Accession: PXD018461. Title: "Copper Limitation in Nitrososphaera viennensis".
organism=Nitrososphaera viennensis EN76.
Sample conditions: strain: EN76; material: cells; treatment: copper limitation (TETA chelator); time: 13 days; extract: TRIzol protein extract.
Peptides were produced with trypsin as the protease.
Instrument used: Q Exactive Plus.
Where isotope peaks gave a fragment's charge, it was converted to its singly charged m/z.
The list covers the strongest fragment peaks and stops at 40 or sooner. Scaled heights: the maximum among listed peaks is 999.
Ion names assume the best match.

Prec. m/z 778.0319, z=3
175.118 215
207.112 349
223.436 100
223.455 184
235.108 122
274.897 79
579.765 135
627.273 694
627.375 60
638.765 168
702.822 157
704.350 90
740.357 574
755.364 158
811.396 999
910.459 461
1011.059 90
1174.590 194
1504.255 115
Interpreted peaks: [(175.118, "y1"), (207.112, "internal-YA-CO"), (235.108, "internal-YA"), (579.765, "b10++"), (627.273, "y5"), (702.822, "b12-H2O++"), (704.350, "b6"), (740.357, "y6"), (811.396, "y7"), (910.459, "y8"), (1174.590, "y10")]
Sequences that fit:
- KGYAHFHMGEYTVAISSYDR, good, 90%
Modifications: none | Molecular formula: C105H150N28O31S | Matched intensity: 81% | Protein match: TPR repeat protein (NVIE_008090, A0A060HN84) | Residues: 73-92 | Neutral mass: 2331.074 Da